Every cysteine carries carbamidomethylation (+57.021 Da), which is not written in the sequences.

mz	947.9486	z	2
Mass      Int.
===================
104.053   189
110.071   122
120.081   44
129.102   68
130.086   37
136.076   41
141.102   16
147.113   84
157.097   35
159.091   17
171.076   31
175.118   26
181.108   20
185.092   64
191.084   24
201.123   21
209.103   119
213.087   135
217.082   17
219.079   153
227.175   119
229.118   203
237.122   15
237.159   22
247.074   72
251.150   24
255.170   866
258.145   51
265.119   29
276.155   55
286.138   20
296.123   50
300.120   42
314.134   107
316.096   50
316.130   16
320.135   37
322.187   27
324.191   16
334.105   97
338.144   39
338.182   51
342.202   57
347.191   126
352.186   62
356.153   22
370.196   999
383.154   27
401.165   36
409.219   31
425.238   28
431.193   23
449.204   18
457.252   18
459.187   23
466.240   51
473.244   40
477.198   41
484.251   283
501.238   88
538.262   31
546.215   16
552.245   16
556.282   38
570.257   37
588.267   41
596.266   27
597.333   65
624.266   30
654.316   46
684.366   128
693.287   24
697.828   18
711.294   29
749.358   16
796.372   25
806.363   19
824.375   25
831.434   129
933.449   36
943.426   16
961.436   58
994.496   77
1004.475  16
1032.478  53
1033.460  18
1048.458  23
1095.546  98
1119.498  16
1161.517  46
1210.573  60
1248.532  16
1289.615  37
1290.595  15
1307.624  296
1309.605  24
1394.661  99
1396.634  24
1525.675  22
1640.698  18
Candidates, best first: {"[Formyl]-LLDMSPDTYFSLHAEK": "85%", "something else": "15%"}
Modified residues: formylation on the N-terminus
Cleavages seen: 14 of 15
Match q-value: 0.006
Stretches of unproven order: L1-L2
Fragment matches: 104.053 -> imm(M); 110.071 -> imm(H); 120.081 -> imm(F); 129.102 -> y1-18; 130.086 -> y1-17; 136.076 -> imm(Y); 147.113 -> y1; 157.097 -> int SP-28; 181.108 -> int HA-28; 185.092 -> int SP; 191.084 -> int MS-28; 201.123 -> int SL; 209.103 -> int HA; 213.087 -> int PD; 217.082 -> int DT; 219.079 -> int MS; 227.175 -> a2; 229.118 -> int LD; 237.122 -> int TY-28; 237.159 -> b2-18; 247.074 -> int DM; 251.150 -> int LH; 255.170 -> b2; 258.145 -> y2-18; 265.119 -> int TY; 276.155 -> y2; 296.123 -> int PDT-18; 300.120 -> int SPD; 314.134 -> int PDT; 316.096 -> int DMS-18; 316.130 -> int MSP; 320.135 -> int HAE-18; 322.187 -> int LHA; 334.105 -> int DMS; 338.144 -> int HAE; 338.182 -> int SLH; 342.202 -> a3; 347.191 -> y3; 352.186 -> b3-18; 370.196 -> b3; 401.165 -> int SPDT; 409.219 -> int SLHA; 466.240 -> y4-18; 473.244 -> a4; 477.198 -> int PDTY; 484.251 -> y4; 501.238 -> b4; 570.257 -> b5-18; 588.267 -> b5; 597.333 -> y5; 624.266 -> int PDTYF; 654.316 -> y11^2; 684.366 -> y6; 697.828 -> y12^2; 711.294 -> int PDTYFS; 831.434 -> y7; 994.496 -> y8; 1095.546 -> y9; 1210.573 -> y10; 1289.615 -> y11-18; 1290.595 -> y11-17; 1307.624 -> y11; 1394.661 -> y12

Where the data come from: Protease: trypsin. Instrument for these spectra: Q Exactive.